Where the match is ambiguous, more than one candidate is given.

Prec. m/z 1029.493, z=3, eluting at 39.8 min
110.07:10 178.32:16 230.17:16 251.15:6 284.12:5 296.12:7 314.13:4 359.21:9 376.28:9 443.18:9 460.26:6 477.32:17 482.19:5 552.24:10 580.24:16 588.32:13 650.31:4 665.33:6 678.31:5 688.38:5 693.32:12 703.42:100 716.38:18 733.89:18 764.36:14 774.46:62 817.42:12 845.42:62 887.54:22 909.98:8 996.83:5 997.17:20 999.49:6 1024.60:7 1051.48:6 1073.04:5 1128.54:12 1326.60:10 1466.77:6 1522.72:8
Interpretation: [TMT6plex]-ETQQEPGEES[Phospho]PVPSEEHLAPETK[TMT6plex] [high, 99%]
Mods: a TMT 6/10/11-plex tag on the N-terminus, phosphorylation on S10 and a TMT 6/10/11-plex tag on K23; Formula: C123[13C]8H207N30[15N]2O51P; Calculated monoisotopic mass: 3085.4535 Da; Matched intensity: 84%; Cleavages seen: 14 of 22; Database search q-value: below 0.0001; Organism: Mus musculus; Neutral mass: 3085.457 Da
Labelled peaks: [(110.07, "imm H"), (230.17, "tag ion"), (251.15, "int HL"), (284.12, "int EPG"), (296.12, "int PSE-H2O"), (314.13, "int PSE"), (359.21, "b_1"), (376.28, "y_1"), (443.18, "int PSEE"), (460.26, "b_2"), (477.32, "y_2"), (580.24, "int PSEEH"), (588.32, "b_3"), (688.38, "a_4"), (693.32, "int PSEEHL"), (703.42, "y_4"), (716.38, "b_4"), (733.89, "y_11++"), (774.46, "y_5"), (817.42, "a_5"), (845.42, "b_5"), (887.54, "y_6"), (996.83, "p-H3PO4+++"), (999.49, "b_7"), (1024.60, "y_7"), (1051.48, "b_17-H3PO4++"), (1128.54, "b_8"), (1326.60, "b_10-H3PO4"), (1466.77, "y_11"), (1522.72, "b_12-H3PO4")]

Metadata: organism=Mus musculus. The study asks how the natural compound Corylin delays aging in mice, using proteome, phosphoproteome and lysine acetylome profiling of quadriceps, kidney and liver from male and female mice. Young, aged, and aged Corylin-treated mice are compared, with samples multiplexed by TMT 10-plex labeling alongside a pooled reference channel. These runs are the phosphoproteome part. Recorded for this sample: strain: C57BL/6J; material: quadriceps muscle; extract: TiO2 phosphopeptide enrichment (acetyl-lysine flow-through); sex: male; mixed groups: young, aged, aged + Corylin, pooled reference. Digestion: trypsin. Which instrument? Orbitrap Fusion Lumos.